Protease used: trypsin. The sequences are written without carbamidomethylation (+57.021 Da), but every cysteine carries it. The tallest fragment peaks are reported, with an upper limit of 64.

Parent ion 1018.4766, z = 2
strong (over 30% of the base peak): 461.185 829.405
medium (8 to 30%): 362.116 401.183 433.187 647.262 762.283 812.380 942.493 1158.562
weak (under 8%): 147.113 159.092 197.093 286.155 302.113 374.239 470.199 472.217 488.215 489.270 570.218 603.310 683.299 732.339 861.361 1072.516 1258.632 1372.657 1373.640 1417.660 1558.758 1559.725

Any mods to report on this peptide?
The answer is no.

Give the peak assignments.
147.113 y1+, 374.239 y3+, 489.270 y4+, 603.310 y5+, 829.405 y7+, 942.493 y8+, 1158.562 y10+, 1372.657 y12+, 1558.758 y13+, 812.380 y7-NH3+, 286.155 int. VW, 302.113 int. WD, 401.183 int. VWD, 472.217 int. AVWD, 488.215 int. WDVS, 570.218 int. PENDN, 683.299 int. PENDNL, 159.092 imm(W)

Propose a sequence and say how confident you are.
CFAVWDVSEIPENDNLK
Probability: 99%

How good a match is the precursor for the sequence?
From the calculated m/z, 1018.4751, an error of +1.5 ppm follows.

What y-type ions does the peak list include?
y1, y3, y4, y5, y7, y8, y10, y12 and y13.